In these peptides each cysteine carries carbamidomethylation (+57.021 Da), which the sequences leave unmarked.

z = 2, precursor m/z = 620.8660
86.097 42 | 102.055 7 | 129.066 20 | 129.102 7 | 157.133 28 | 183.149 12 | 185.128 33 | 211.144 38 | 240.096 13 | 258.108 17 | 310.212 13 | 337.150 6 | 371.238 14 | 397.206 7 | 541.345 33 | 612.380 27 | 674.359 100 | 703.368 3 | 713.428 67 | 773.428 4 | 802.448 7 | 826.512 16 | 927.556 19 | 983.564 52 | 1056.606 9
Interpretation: LAETLTAGLPVR
Match confidence: firm
Molecular formula: C55H97N15O17 | Calculated mass: 1239.7187 Da | Error: -1.0 ppm | Bonds covered: 7 of 11 | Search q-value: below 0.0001 | Source protein: High-affinity zinc uptake system protein ZnuA (PP_0120, Q88RK9) | Precursor neutral mass: 1239.717 Da | Stretches of unproven order: L1-A2, G8-L9, P10-R12
Fragment ions:
y3: 371.24
y5: 541.35
y6: 612.38
y7: 713.43
y8: 826.51
y9: 927.56
y10: 1056.61
b2: 185.13
b4-H2O: 397.21
a2: 157.13
int(AG): 129.07
int(LP-CO): 183.15
int(LP): 211.14
int(LPV): 310.21
immonium L/I: 86.10
immonium E: 102.06

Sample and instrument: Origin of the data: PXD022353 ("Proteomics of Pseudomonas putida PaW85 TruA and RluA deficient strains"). Species sampled: Pseudomonas putida KT2440. The sample: strain: PaW85 (KT2440 isogenic); material: whole cells; genotype: wild type; medium: M9 glucose + casamino acids; time: mid-log phase. Protein cleavage by trypsin. The instrument was LTQ Orbitrap XL.